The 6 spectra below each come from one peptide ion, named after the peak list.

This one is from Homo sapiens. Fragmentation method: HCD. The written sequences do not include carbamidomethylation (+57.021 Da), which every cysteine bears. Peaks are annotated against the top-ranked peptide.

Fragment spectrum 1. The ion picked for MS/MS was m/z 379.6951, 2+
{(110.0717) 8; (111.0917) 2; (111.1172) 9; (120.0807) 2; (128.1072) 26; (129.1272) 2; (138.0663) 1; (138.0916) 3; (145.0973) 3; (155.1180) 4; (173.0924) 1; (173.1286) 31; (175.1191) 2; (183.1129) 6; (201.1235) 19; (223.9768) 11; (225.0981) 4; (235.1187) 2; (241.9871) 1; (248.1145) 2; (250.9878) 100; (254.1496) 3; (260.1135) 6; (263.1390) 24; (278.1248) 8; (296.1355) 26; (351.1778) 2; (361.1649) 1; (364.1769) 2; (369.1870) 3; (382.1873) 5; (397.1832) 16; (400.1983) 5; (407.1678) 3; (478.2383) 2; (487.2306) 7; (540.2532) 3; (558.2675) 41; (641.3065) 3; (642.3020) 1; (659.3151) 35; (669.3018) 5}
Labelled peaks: 263.1390 y2 +PF | 400.1983 y3 +H | 487.2306 y4 +S | 558.2675 y5 +A | 659.3151 y6 +T | 201.1235 b2 +VT | 382.1873 y3-H2O | 540.2532 y5-H2O | 641.3065 y6-H2O | 183.1129 b2-H2O | 254.1496 b3-H2O | 478.2383 b5-H2O | 173.1286 a2 | 145.0973 TA-CO internal | 173.0924 TA internal | 225.0981 SH internal | 235.1187 HP internal | 278.1248 ASH-H2O internal | 296.1355 ASH internal | 397.1832 TASH internal | 110.0717 imm H | 120.0807 imm F
Interpretation: VTASHPF - confident
Elemental formula: C35H51N9O10
Matched intensity: 57%

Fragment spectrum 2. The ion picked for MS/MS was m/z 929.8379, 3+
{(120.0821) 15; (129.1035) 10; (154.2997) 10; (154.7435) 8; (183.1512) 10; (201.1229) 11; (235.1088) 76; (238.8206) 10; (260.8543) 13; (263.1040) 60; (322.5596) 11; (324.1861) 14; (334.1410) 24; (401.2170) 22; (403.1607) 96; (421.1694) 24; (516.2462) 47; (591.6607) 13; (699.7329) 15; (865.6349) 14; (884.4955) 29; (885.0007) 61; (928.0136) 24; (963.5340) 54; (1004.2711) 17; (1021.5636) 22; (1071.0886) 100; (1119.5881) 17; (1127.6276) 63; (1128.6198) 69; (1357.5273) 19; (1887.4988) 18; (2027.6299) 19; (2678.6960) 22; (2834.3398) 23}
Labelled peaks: 884.4955 y16++ | 928.0136 y17++ +S | 963.5340 y18++ +A | 1071.0886 y20++ +TN | 1127.6276 y21++ +L | 263.1040 b2 +DF | 334.1410 b3 +A | 421.1694 b4 +S | 403.1607 b4-H2O | 516.2462 b5-H2O | 235.1088 a2 | 201.1229 SI internal | 120.0821 imm F
Interpretation: DFASILTNASPLAVNLLEKMLVLDAE - fairly confident
Elemental formula: C125H207N29O40S
Matched intensity: 59%

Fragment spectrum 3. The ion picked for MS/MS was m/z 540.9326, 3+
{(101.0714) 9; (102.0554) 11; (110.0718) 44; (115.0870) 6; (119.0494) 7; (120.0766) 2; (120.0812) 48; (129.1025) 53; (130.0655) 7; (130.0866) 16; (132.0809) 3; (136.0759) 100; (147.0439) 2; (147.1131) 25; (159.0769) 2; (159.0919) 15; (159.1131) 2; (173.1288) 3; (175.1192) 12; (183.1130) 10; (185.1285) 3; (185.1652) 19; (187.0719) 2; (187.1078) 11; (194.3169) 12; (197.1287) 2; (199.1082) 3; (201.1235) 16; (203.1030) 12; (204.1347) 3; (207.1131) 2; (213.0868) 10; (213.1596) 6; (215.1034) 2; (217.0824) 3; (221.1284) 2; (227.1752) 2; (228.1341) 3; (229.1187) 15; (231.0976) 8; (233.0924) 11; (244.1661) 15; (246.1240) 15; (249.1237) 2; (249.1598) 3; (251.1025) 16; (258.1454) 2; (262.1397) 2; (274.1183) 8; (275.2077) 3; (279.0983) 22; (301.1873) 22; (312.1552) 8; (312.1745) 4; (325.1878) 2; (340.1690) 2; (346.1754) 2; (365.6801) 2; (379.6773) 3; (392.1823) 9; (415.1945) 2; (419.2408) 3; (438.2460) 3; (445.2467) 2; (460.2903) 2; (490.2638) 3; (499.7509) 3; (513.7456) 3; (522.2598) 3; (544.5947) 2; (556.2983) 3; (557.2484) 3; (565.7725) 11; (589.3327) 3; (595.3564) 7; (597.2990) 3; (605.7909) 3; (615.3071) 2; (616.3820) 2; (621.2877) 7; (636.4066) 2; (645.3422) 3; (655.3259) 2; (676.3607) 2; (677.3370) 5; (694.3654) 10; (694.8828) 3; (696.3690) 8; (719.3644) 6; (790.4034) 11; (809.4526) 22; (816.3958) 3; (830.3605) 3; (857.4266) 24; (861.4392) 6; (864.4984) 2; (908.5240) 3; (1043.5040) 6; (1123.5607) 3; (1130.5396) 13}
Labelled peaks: 147.1131 y1 +K | 204.1347 y2 +G | 301.1873 y3 +P | 438.2460 y4 +H | 694.3654 y6 +QQ | 857.4266 y7 +Y | 1043.5040 y8 +W | 522.2598 y8++ | 1130.5396 y9 +S | 565.7725 y9++ | 615.3071 y10++ +V | 279.0983 b2 +YN(deam) | 392.1823 b3 +L | 129.1025 y1-H2O | 130.0866 y1-NH3 | 187.1078 y2-NH3 | 677.3370 y6-NH3 | 513.7456 y8-NH3++ | 251.1025 a2 | 185.1652 LV-CO internal | 201.1235 N(deam)L-CO internal | 213.1596 LV internal | 229.1187 N(deam)L internal | 246.1240 SW-CO internal | 274.1183 SW internal | 557.2484 YQQH internal | 101.0714 imm Q | 110.0718 imm H | 136.0759 imm Y | 159.0919 imm W
Interpretation: YN(deam)LVSWYQQHPGK - confident
Elemental formula: C76H105N19O21
Matched intensity: 58%

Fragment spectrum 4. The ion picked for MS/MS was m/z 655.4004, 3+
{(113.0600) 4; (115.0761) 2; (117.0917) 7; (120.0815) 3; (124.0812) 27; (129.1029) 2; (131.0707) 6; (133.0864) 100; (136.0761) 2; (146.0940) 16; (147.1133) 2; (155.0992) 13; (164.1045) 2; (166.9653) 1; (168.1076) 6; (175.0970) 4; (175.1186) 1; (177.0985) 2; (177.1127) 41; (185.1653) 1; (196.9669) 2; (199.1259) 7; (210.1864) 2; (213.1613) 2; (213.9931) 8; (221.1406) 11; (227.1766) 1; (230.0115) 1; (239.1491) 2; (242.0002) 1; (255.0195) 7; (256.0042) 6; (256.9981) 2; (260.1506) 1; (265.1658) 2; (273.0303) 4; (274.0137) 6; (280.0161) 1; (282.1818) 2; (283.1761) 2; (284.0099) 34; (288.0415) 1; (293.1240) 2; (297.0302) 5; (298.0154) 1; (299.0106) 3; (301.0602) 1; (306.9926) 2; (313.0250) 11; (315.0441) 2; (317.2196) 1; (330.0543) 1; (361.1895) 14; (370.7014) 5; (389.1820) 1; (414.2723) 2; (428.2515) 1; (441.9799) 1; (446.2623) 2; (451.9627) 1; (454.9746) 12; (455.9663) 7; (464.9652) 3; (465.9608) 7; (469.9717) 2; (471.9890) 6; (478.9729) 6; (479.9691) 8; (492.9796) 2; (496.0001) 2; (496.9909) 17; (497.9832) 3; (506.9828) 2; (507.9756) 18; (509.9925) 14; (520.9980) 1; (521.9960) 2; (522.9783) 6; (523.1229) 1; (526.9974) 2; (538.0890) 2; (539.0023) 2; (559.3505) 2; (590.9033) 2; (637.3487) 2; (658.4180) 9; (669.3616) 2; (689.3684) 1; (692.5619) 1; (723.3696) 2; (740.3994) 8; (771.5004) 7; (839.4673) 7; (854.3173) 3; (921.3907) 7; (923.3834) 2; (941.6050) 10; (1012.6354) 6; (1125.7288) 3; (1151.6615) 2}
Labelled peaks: 147.1133 y1 +K | 317.2196 y3 +GL | 446.2623 y4 +E | 559.3505 y5 +L | 658.4180 y6 +V | 771.5004 y7 +I | 941.6050 y9 +GL | 1012.6354 y10 +A | 1125.7288 y11 +I | 282.1818 b3 +PAI | 669.3616 b7 | 740.3994 b8 +A | 839.4673 b9 +V | 129.1029 y1-H2O | 428.2515 y4-H2O | 723.3696 b8-NH3
Interpretation: PAIATTNAVIAGLIVLEGLK - fairly confident
Elemental formula: C90H158N22O26
Matched intensity: 11%

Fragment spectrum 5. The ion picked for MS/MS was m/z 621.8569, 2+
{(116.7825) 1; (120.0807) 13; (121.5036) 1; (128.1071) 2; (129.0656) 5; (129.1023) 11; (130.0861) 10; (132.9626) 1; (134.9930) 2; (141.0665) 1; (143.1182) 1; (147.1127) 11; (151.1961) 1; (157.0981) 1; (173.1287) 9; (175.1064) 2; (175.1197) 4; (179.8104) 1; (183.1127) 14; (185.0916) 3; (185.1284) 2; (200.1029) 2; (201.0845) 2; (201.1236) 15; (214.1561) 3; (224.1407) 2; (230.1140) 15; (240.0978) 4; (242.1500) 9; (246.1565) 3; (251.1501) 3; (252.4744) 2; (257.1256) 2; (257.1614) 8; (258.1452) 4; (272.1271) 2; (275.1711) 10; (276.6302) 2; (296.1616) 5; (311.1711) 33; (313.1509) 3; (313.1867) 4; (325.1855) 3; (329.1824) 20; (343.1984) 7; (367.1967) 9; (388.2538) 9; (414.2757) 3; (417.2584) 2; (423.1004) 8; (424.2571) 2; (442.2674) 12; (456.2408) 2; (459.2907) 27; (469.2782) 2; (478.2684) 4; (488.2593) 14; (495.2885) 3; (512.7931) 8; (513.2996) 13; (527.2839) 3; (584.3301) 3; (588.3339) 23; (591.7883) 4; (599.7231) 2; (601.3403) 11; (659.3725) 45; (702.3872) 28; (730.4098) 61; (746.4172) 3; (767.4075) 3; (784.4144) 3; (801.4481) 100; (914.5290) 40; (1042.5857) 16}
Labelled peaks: 147.1127 y1 +K | 275.1711 y2 +Q | 388.2538 y3 +L | 459.2907 y4 +A | 588.3339 y5 +E | 659.3725 y6 +A | 730.4098 y7 +A | 801.4481 y8 +A | 914.5290 y9 +L | 1042.5857 y10 +Q | 201.1236 b2 +VT | 329.1824 b3 +Q | 442.2674 b4 +L | 513.2996 b5 +A | 584.3301 b6 +A | 784.4144 b8 +AE | 129.1023 y1-H2O | 130.0861 y1-NH3 | 257.1614 y2-H2O | 258.1452 y2-NH3 | 512.7931 y10-H2O++ | 183.1127 b2-H2O | 311.1711 b3-H2O | 424.2571 b4-H2O | 495.2885 b5-H2O | 173.1287 a2 | 185.1284 LA internal | 201.0845 AE internal | 214.1561 QL-CO internal | 230.1140 TQ internal | 242.1500 QL internal | 313.1867 QLA internal | 325.1855 TQL-H2O internal | 343.1984 TQL internal
Interpretation: VTQLAAAEALQK - confident
Elemental formula: C54H95N15O18
Matched intensity: 77%

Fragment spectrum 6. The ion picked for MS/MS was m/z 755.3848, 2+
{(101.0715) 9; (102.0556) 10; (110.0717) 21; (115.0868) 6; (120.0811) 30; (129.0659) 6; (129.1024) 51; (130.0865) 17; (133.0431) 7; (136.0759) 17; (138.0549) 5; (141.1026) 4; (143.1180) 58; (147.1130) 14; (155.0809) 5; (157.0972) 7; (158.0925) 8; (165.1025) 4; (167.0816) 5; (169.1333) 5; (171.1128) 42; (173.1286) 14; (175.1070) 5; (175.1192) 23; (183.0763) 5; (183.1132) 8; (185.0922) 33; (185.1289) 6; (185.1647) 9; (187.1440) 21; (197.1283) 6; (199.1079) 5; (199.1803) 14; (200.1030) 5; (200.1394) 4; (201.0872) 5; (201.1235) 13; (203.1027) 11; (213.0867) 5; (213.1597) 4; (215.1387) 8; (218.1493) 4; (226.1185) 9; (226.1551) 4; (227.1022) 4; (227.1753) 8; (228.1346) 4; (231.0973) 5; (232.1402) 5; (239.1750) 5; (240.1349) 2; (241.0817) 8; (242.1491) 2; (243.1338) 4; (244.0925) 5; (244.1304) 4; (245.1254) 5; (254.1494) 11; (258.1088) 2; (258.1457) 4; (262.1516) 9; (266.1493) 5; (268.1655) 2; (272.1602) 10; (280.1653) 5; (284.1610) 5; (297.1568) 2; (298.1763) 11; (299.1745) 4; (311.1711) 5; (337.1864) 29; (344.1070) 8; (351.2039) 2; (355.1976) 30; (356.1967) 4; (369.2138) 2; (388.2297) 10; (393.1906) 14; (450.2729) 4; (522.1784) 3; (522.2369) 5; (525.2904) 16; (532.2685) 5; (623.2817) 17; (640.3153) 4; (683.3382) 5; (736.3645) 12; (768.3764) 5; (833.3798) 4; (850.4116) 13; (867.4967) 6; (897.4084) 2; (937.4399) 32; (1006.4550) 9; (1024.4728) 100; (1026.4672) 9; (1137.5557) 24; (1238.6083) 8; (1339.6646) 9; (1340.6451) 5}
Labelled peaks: 175.1192 y1 +R | 262.1516 y2 +S | 393.1906 y3 +M | 522.2369 y4 +E | 623.2817 y5 +T | 736.3645 y6 +L | 850.4116 y7 +N | 937.4399 y8 +S | 1024.4728 y9 +S | 1137.5557 y10 +I | 1238.6083 y11 +T | 1339.6646 y12 +T | 171.1128 b2 +AV | 272.1602 b3 +T | 158.0925 y1-NH3 | 245.1254 y2-NH3 | 833.3798 y7-NH3 | 1006.4550 y9-H2O | 254.1494 b3-H2O | 355.1976 b4-H2O | 143.1180 a2 | 173.1286 VT-CO internal | 175.1070 TT-CO internal | 183.1132 VT-H2O internal | 185.0922 TT-H2O internal | 187.1440 TI-CO internal | 197.1283 TI-H2O internal | 200.1394 NL-CO internal | 201.1235 VT internal | 203.1027 TT internal | 213.0867 TE-H2O internal | 215.1387 TI internal | 228.1346 NL internal | 231.0973 TE internal | 102.0556 imm E
Interpretation: AVTTISSNLTEMSR - confident
Elemental formula: C61H108N18O24S
Matched intensity: 54%